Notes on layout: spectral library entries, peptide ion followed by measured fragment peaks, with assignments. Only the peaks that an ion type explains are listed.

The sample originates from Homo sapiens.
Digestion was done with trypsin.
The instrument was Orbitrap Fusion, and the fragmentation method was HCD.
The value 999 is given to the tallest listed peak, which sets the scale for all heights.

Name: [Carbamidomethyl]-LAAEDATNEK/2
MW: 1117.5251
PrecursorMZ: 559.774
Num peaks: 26
115.088 50 int(AA-CO)
129.103 355 y(1)-H2O
130.087 169 y(1)-NH3
143.082 44 int(AA)
143.119 999 a(1)
147.114 153 y(1)
155.082 103 int(AT-H2O)
173.093 72 int(AT)
201.088 52 int(AE)
214.156 314 a(2)
216.099 37 int(TN)
226.083 38 int(NE-H2O)
242.151 65 b(2)
244.094 28 int(NE)
258.146 103 y(2)-H2O
276.157 59 y(2)
316.114 33 int(AED)
373.174 66 y(3)-NH3
390.200 112 y(3)
491.250 96 y(4)
562.287 125 y(5)
677.314 132 y(6)
788.346 35 y(7)-H2O
806.358 39 y(7)
877.396 127 y(8)
948.431 44 y(9)
Est. probability: 0.90